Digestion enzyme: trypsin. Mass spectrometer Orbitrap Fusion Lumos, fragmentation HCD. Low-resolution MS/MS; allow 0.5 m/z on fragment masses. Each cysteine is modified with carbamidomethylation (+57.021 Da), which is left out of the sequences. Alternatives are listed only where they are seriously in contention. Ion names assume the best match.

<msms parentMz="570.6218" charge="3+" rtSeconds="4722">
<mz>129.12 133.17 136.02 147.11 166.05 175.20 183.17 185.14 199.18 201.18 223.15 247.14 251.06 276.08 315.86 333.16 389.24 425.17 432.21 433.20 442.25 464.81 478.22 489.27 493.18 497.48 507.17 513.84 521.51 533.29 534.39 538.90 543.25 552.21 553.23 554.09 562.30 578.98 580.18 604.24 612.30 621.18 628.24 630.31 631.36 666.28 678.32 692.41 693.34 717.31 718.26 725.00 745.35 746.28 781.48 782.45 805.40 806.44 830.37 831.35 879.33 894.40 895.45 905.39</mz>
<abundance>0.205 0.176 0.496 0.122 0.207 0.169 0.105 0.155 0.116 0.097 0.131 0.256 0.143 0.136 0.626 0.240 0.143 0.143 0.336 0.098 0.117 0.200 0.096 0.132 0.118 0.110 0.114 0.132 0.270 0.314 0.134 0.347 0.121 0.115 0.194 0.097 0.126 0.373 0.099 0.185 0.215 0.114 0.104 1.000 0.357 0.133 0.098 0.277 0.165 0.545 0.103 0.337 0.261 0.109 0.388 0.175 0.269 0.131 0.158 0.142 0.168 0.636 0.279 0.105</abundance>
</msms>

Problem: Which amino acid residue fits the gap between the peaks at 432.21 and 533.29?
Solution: The difference is 101.08, which corresponds to threonine (T), residue mass 101.05.

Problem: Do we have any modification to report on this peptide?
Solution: No, there is none to report.

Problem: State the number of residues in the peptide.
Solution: Residue count: 15.

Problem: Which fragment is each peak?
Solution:
175.20  y1
333.16  y3
432.21  y4
533.29  y5
630.31  y6
315.86  y6^2
745.35  y7
905.39  y8
251.06  b2
692.41  b6
805.40  b7
725.00  b13^2
612.30  y6-H2O
604.24  b5-NH3
223.15  a2
136.02  Imm-Y
433.20  y4 isotope
534.39  y5 isotope
631.36  y6 isotope
693.34  b6 isotope
746.28  y7 isotope
806.44  b7 isotope

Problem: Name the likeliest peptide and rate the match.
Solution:
1. YSLKEALCDPTVASR, 0.99

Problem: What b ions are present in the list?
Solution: b2, b6, b7 and b13.

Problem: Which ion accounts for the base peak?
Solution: The annotation at m/z 630.31 is y6, which stands for the last 6 residues (PTVASR), charge 1+.

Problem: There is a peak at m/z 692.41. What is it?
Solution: The peak at m/z 692.41 comes from b6, that is, the first 6 residues (YSLKEA), charge 1+.